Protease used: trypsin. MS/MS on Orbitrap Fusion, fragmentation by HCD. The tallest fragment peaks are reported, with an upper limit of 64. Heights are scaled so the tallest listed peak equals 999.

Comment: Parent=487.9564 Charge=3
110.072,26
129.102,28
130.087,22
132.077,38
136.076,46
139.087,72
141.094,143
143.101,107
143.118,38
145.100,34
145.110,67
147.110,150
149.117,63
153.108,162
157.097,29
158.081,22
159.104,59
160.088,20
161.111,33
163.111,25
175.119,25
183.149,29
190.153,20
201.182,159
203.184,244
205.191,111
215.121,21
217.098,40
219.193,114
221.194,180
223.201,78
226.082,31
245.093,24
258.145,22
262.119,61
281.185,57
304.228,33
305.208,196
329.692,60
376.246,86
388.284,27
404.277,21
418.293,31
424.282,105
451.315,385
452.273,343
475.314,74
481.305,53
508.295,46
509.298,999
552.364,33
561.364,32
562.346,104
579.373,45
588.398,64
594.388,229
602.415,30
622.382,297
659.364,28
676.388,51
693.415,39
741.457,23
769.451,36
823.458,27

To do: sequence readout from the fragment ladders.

The precursor, m/z 487.9564 with charge state 3+, has neutral mass 1460.847 Da.

y-ion series, C-terminus onward, starting at 19.018 (water plus a proton):
y1 451.315: +432.297 = K(+304.21)
y2 579.373: +128.058 = Q
y3 693.415: +114.042 = N
Subtracting the last y ion from MH+: 768.44 = unidentified residues

b ladder (N-terminus first), start = proton (1.007):
b2 509.298: +508.291 = a gap (could be F + G, after taking off the terminal +304.21, in either order)
b3 622.382: +113.084 = L/I
b4 769.451: +147.069 = F
Beyond the last b ion, up to the whole peptide (MH+, less water): 674.39 = unidentified residues

The steps fix {508.291}LFNQK[+304.2054], where a mass stands for residues that they leave open. I and L are not distinguished.

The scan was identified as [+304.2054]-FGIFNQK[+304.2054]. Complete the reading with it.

Gap 508.291 -> [+304.2054]-FG (508.295)
Whole peptide: calculated 1460.860 Da, measured 1460.847.

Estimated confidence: 99%
Explained peaks: y1 at 451.315; y2 at 579.373; y3 at 693.415; b2 at 509.298; b3 at 622.382; b4 at 769.451; y2-H2O at 561.364; y2-NH3 at 562.346; y3-NH3 at 676.388; y4-NH3 at 823.458; a1 at 424.282; a2 at 481.305; a3 at 594.388; a4 at 741.457; int. FN at 262.119